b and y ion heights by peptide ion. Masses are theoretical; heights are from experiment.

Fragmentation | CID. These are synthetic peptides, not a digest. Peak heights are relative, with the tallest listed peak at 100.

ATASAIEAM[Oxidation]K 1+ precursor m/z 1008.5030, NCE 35
{715.362, 100}[b8] {494.228, 97}[y4] {765.381, 58}[y7] {365.185, 57}[y3] {607.312, 55}[y5]
{836.418, 51}[y8] {644.325, 50}[b7] {862.398, 48}[b9] {678.349, 43}[y6] {515.282, 26}[b6]
{402.198, 16}[b5] {294.148, 14}[y2] {937.466, 7}[y9] {331.161, 5}[b4]

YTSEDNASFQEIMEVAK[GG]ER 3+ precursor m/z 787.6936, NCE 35
{1048.981, 100}[y17^2] {617.337, 36}[y4] {546.299, 26}[y3] {716.405, 26}[y5] {940.944, 26}[y15^2]
{673.840, 20}[y10^2] {883.431, 19}[y14^2] {845.448, 17}[y6] {976.488, 15}[y7] {1005.465, 12}[y16^2]
{747.375, 11}[y11^2] {488.748, 9}[y7^2] {596.220, 9}[b5] {710.263, 8}[b6] {826.409, 8}[y13^2]
{1015.400, 7}[b9] {1099.505, 7}[y18^2] {545.290, 6}[y8^2] {609.811, 6}[y9^2] {1089.572, 6}[y8]
{1272.501, 6}[b11] {265.118, 5}[b2] {304.162, 5}[y2] {1029.460, 5}[b17^2] {1218.615, 5}[y9]
{868.332, 4}[b8] {1093.981, 4}[b18^2] {1385.586, 4}[b12] {309.172, 3}[y4^2] {481.193, 3}[b4]
{358.706, 2}[y5^2] {423.227, 2}[y6^2] {1143.459, 2}[b10] {1346.673, 2}[y10] {790.891, 1}[y12^2]
{1516.626, 1}[b13] {1645.669, 1}[b14]

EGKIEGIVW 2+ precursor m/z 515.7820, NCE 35
{205.097, 100}[y1] {826.467, 87}[b8] {304.166, 73}[y2] {727.398, 29}[b7] {474.271, 13}[y4]
{413.737, 9}[b8^2] {557.293, 8}[b5] {422.750, 6}[y7^2] {428.250, 5}[b4] {603.314, 5}[y5]
{187.071, 3}[b2] {279.150, 3}[b5^2] {315.166, 1}[b3] {716.398, 1}[y6] {844.493, 1}[y7]

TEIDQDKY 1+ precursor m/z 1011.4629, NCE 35
{702.294, 100}[b6] {781.373, 87}[y6] {830.389, 58}[b7] {668.289, 49}[y5] {553.262, 44}[y4]
{587.267, 22}[b5] {459.209, 19}[b4] {425.203, 16}[y3] {310.176, 11}[y2] {344.182, 9}[b3]
{910.415, 4}[y7]

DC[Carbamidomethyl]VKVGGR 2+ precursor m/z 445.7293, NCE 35
{388.230, 100}[y4] {516.325, 45}[y5] {615.394, 29}[y6] {289.162, 26}[y3] {276.065, 22}[b2]
{375.133, 11}[b3] {602.297, 10}[b5] {258.666, 7}[y5^2] {175.119, 5}[y1] {308.200, 5}[y6^2]
{232.140, 4}[y2] {503.228, 4}[b4] {716.340, 3}[b7] {330.163, 1}[b6^2] {659.318, 1}[b6]

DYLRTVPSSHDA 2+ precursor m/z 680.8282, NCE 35
{636.304, 100}[b11^2] {748.399, 64}[b6] {613.258, 49}[y6] {1019.516, 29}[b9] {623.315, 28}[y11^2]
{578.791, 25}[b10^2] {932.484, 11}[b8] {649.330, 8}[b5] {342.141, 6}[y3] {548.283, 5}[b4]
{429.173, 4}[y4] {516.205, 4}[y5] {541.783, 4}[y10^2] {845.452, 4}[b7] {712.326, 2}[y7]
{813.374, 2}[y8] {969.475, 2}[y9] {1156.575, 2}[b10] {485.241, 1}[y9^2] {1082.559, 1}[y10]

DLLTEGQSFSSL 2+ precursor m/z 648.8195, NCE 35
{955.437, 100}[y9] {540.266, 74}[y5] {757.373, 72}[b7] {725.346, 66}[y7] {342.202, 40}[b3]
{854.389, 38}[y8] {572.293, 31}[b5] {443.250, 29}[b4] {229.118, 28}[b2] {991.473, 26}[b9]
{1068.521, 25}[y10] {1165.537, 25}[b11] {1078.505, 23}[b10] {306.166, 15}[y3] {453.234, 15}[y4]
{844.405, 15}[b8] {629.314, 14}[b6] {219.134, 11}[y2] {668.325, 5}[y6]

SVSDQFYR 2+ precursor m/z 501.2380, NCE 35
{815.368, 100}[y6] {187.108, 20}[b2] {408.188, 9}[y6^2] {485.251, 7}[y3] {338.182, 6}[y2]
{728.336, 6}[y5] {613.309, 5}[y4] {175.119, 3}[y1] {274.140, 2}[b3] {389.167, 2}[b4]
{664.294, 2}[b6] {827.357, 2}[b7] {457.722, 1}[y7^2] {517.225, 1}[b5]

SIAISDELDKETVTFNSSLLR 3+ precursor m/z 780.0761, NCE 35
{937.510, 100}[y8] {751.883, 94}[b14^2] {689.394, 88}[y6] {836.462, 70}[y7] {925.955, 45}[b17^2]
{1082.555, 37}[b20^2] {701.359, 36}[b13^2] {1069.552, 35}[y19^2] {575.351, 33}[y5] {651.825, 32}[b12^2]
{882.439, 27}[b16^2] {488.319, 24}[y4] {969.471, 21}[b18^2] {977.492, 19}[y17^2] {1401.711, 19}[b13]
{1026.013, 17}[b19^2] {1036.579, 14}[y9] {401.287, 13}[y3] {288.203, 12}[y2] {825.417, 11}[b15^2]
{1302.642, 11}[b12] {469.259, 10}[y8^2] {601.301, 10}[b11^2] {633.838, 9}[y11^2] {755.399, 9}[y13^2]
{1201.595, 9}[b11] {518.793, 8}[y9^2] {716.346, 8}[b7] {944.457, 7}[b9] {1034.034, 6}[y18^2]
{569.317, 5}[y10^2] {587.304, 5}[b6] {811.941, 5}[y14^2] {933.976, 5}[y16^2] {385.245, 4}[b4]
{697.886, 4}[y12^2] {829.430, 4}[b8] {1072.552, 4}[b10] {272.160, 3}[b3] {418.735, 3}[y7^2]
{1137.626, 3}[y10] {472.277, 2}[b5] {536.780, 2}[b10^2] {1266.669, 2}[y11] {1502.758, 2}[b14]

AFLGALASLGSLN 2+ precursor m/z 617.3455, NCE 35
{844.493, 100}[b9] {573.340, 83}[b6] {661.352, 77}[y7] {390.198, 63}[y4] {774.436, 56}[y8]
{845.473, 48}[y9] {590.314, 44}[y6] {460.255, 43}[b5] {1101.630, 37}[b12] {902.494, 30}[y10]
{644.377, 28}[b7] {503.282, 26}[y5] {731.409, 18}[b8] {332.197, 10}[b3] {901.514, 10}[b10]
{988.546, 8}[b11] {246.145, 7}[y2] {333.177, 5}[y3] {219.113, 4}[b2] {389.218, 4}[b4]

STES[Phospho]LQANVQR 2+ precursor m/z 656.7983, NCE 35
{715.385, 100}[y6] {587.326, 95}[y5] {562.758, 93}[y9^2] {598.212, 70}[b5] {516.289, 64}[y4]
{402.246, 62}[y3] {303.178, 46}[y2] {726.271, 34}[b6] {995.467, 17}[y8] {1010.419, 17}[b9]
{613.282, 15}[y10^2] {797.308, 14}[b7] {1138.478, 14}[b10] {911.351, 13}[b8] {414.738, 4}[y7^2]
{485.128, 4}[b4] {294.167, 2}[y5^2] {318.130, 2}[b3] {828.469, 2}[y7]

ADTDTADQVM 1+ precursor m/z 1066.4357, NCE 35
{917.385, 100}[b9] {818.316, 21}[b8] {690.258, 6}[b7] {575.231, 3}[b6] {504.194, 2}[b5]
{664.297, 2}[y6] {492.212, 1}[y4] {880.372, 1}[y8]

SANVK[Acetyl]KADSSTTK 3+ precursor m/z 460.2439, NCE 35
{610.828, 100}[y11^2] {504.272, 45}[y9^2] {553.806, 22}[y10^2] {159.076, 9}[b2] {419.219, 9}[y8^2]
{523.272, 8}[y5] {372.188, 7}[b4] {428.730, 7}[b8^2] {638.299, 7}[y6] {646.346, 7}[y12^2]
{436.240, 4}[y4] {273.119, 3}[b3] {371.216, 3}[b7^2] {542.293, 3}[b5] {709.336, 3}[y7]
{349.208, 2}[y3] {616.810, 2}[b12^2] {335.698, 1}[b6^2] {355.172, 1}[y7^2]